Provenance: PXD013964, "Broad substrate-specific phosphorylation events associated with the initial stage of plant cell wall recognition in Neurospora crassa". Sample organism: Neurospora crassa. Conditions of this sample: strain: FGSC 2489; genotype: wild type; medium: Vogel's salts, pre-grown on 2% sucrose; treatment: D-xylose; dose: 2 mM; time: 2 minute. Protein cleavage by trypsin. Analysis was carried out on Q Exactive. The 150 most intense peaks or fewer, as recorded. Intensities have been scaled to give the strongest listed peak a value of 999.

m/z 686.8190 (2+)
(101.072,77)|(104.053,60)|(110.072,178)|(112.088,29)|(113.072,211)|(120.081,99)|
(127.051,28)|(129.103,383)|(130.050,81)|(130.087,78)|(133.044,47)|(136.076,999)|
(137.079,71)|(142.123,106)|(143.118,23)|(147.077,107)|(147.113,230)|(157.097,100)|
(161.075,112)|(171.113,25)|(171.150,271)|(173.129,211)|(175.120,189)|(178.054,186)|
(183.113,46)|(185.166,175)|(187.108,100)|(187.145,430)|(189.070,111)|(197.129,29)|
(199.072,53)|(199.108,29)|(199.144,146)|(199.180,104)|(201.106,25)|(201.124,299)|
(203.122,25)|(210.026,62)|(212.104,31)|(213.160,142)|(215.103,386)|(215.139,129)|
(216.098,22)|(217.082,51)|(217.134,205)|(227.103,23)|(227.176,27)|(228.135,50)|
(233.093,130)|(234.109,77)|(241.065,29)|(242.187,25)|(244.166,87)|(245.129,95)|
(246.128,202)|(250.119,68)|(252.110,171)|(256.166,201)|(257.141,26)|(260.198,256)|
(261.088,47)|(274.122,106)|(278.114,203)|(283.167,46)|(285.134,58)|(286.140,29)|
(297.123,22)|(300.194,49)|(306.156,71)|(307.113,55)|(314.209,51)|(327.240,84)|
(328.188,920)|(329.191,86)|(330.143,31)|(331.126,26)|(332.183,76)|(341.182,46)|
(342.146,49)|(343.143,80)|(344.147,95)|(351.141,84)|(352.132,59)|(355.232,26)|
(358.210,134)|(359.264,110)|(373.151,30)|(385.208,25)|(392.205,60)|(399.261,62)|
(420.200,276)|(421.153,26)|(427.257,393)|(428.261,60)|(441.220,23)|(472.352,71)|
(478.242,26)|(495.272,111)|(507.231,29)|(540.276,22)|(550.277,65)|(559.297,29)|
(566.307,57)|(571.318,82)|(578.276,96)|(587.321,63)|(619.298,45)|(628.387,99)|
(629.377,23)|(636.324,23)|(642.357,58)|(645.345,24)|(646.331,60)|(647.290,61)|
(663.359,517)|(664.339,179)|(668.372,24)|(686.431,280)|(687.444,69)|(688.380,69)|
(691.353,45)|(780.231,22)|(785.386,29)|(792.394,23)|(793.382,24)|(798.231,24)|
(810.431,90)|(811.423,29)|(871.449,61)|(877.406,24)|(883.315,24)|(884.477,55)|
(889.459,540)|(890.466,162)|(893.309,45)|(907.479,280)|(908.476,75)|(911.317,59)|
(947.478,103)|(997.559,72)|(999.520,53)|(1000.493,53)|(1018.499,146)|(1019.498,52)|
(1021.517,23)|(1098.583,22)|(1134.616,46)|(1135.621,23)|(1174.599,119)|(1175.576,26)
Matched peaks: 104.05 = imm(M), 110.07 = imm(H), 120.08 = imm(F), 129.10 = y1-H2O, 130.09 = y1-NH3, 136.08 = imm(Y), 137.08 = imm(Y) isotope, 147.11 = y1, 161.08 = a2, 189.07 = b2, 244.17 = y2, 306.16 = int(PAH), 332.18 = y6^2, 341.18 = y3-NH3, 352.13 = b3, 358.21 = y3, 420.20 = int(PAHN), 478.24 = y4-NH3, 495.27 = y4, 550.28 = int(PFPAH), 566.31 = y5, 646.33 = y6-NH3, 663.36 = y6, 810.43 = y7, 907.48 = y8, 908.48 = y8 isotope, 1021.52 = y9
Proposed peptide: GMYNPFPAHNPK (strong, 90%)
Calculated monoisotopic mass: 1371.6394 Da
Mass error: -11.6 ppm
Matched intensity: 27%
Bond coverage: 10 of 11
Protein: threonine--tRNA ligase (NCU02380, V5IKE8)
Organism: Neurospora crassa
Stretches of unproven order: G1-M2